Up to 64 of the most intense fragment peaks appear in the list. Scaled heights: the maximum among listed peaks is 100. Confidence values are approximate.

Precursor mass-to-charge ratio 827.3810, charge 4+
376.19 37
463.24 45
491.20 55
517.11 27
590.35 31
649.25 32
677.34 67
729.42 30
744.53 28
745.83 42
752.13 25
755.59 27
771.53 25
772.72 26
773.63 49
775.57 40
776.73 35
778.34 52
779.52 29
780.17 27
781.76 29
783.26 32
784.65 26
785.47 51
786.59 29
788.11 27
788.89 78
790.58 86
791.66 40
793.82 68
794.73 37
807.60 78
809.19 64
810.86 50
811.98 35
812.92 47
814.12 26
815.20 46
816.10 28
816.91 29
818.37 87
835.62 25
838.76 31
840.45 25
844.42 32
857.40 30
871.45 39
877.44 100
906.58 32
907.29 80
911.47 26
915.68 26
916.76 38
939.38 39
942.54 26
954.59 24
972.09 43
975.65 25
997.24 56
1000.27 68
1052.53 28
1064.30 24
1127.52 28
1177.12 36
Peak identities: 376.19 [y1 +K(+229.16)], 491.20 [y2 +D], 677.34 [y3 +W], 840.45 [y4 +Y], 954.59 [y5 +N], 590.35 [b9(2+)], 1127.52 [b18(2+)], 752.13 [b18(3+)], 1177.12 [b19(2+) +V], 1064.30 [y15(2+) or b8]
Candidate peptides:
1. (+229.16)-IGHHSTSDDSSAYRS(+79.97)VDEVNYWDK(+229.16), possible
2. (+229.16)-IGHHSTSDDSS(+79.97)AYRSVDEVNYWDK(+229.16), unlikely
3. (+229.16)-IGHHSTSDDS(+79.97)SAYRSVDEVNYWDK(+229.16), unlikely
Source protein: 2-oxoisovalerate dehydrogenase subunit alpha, mitochondrial (BCKDHA, P12694) | Location: 333-356 | Taxon: Homo sapiens | Observed mass: 3305.495 Da

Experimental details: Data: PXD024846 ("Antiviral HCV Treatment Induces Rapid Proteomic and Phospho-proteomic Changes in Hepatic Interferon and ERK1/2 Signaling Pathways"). Derived from Homo sapiens. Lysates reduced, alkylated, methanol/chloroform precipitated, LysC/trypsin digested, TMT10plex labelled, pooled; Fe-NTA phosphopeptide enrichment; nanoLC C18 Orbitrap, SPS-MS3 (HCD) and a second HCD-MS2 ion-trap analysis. Sample conditions: material: liver biopsy; clinical group: chronic hepatitis C virus infection; treatment: before and after direct-acting antiviral therapy mixed in TMT plex. Spectra were acquired on Orbitrap Fusion. The fragment scans are low resolution (about ±0.5 m/z).